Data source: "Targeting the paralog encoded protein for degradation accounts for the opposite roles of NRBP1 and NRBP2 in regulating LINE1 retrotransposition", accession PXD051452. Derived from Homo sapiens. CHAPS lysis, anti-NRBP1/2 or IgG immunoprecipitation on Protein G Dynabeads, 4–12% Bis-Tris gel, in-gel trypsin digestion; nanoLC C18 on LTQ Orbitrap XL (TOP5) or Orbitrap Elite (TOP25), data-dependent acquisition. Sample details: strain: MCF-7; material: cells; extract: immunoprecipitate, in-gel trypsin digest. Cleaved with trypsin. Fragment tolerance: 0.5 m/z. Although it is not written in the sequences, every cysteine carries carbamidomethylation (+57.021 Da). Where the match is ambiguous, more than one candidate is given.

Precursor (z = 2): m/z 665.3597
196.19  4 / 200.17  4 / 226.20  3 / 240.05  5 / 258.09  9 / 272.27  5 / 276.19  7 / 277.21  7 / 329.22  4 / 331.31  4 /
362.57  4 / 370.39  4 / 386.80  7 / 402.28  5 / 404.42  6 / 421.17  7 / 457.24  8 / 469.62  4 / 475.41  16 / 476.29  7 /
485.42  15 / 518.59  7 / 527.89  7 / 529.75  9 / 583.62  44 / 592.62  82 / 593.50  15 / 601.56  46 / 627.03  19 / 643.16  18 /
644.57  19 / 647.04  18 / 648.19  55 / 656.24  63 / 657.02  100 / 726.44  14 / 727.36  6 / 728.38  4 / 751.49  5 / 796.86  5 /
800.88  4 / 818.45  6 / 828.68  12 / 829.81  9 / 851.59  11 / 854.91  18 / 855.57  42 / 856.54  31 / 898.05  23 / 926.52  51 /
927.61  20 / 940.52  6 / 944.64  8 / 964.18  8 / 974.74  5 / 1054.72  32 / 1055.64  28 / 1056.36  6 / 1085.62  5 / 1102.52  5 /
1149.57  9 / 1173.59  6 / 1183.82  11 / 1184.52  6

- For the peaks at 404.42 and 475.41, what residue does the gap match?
  The gap equals 70.99 and corresponds to alanine (A), which has a residue mass of 71.04.

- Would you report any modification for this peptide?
  None to report.

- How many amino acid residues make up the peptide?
  11 residues in total.

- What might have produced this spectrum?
  ARQELQEAKEK (high)

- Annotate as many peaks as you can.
  276.19 [y2]; 404.42 [y3]; 475.41 [y4]; 476.29 [y4 13C]; 485.42 [b4]; 592.62 [b10^2]; 656.24 [precursor-18^2]; 726.44 [b6]; 727.36 [b6 13C]; 855.57 [b7]; 926.52 [b8]; 927.61 [b8 13C]; 974.74 [y8]; 1054.72 [b9]; 1085.62 [y9-17]; 1183.82 [b10]

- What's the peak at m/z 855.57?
  The peak at m/z 855.57 is assigned to b7, which represents the first 7 residues (ARQELQE), charge 1+.

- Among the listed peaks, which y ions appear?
  y2, y3, y4 and y8.

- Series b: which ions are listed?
  b4, b6, b7, b8, b9 and b10.

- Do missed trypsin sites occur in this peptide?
  The count is 2, after R2 and K9.